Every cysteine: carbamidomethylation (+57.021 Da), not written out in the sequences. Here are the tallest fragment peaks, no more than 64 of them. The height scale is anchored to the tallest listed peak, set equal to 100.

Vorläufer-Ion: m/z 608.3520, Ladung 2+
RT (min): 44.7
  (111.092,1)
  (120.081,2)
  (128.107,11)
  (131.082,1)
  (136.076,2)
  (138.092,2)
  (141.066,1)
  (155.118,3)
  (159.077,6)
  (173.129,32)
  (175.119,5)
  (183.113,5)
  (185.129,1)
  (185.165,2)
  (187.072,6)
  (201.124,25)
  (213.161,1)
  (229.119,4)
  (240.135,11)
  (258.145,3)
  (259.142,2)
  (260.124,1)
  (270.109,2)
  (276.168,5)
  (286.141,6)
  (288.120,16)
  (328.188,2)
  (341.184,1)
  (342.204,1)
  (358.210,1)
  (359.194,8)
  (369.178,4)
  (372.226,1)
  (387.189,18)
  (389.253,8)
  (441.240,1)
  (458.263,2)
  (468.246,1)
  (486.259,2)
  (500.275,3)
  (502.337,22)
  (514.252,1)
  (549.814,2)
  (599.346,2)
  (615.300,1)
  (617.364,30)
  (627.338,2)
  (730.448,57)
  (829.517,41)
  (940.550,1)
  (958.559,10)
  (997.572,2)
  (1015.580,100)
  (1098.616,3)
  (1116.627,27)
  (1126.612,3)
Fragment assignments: 175.12: y1, 276.17: y2, 389.25: y3, 502.34: y4, 617.36: y5, 730.45: y6, 829.52: y7, 958.56: y8, 1015.58: y9, 1116.63: y10, 201.12: b2, 258.15: b3, 387.19: b4, 486.26: b5, 599.35: b6, 259.14: y2-NH3, 372.23: y3-NH3, 997.57: y9-H2O, 1098.62: y10-H2O, 549.81: y10-H2O²⁺, 183.11: b2-H2O, 240.14: b3-H2O, 369.18: b4-H2O, 468.25: b5-H2O, 173.13: a2, 359.19: a4, 458.26: a5, 131.08: internal TG-CO, 141.07: internal TG-H2O, 159.08: internal TG, 185.17: internal VL-CO, 187.07: internal GE, 213.16: internal VL, 229.12: internal EV, 270.11: internal TGE-H2O, 286.14: internal GEV, 288.12: internal TGE, 328.19: internal VLD, 342.20: internal EVL
Shortlist:
#1 VTGEVLDILTR	99%
Modified residues: none
Molecular formula: C53H94N14O18
Mass error: +2.0 ppm
Cleavages seen: 10 of 10
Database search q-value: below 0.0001
Source protein: Flotillin-1 (FLOT1, O75955)
Taxon: Homo sapiens
Measured neutral mass: 1214.689 Da
Residues whose order the peaks leave open: none

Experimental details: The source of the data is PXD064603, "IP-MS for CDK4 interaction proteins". Sample organism: Homo sapiens. Sample details: strain: HEK-293T; material: cells; genotype: Flag empty vector; treatment: anti-Flag immunoprecipitation; time: 48 h after transfection; extract: Flag M2-agarose pull-down, SDS-PAGE. Digestion of the proteins employed trypsin. Data were collected with HCD fragmentation on Orbitrap Fusion Lumos.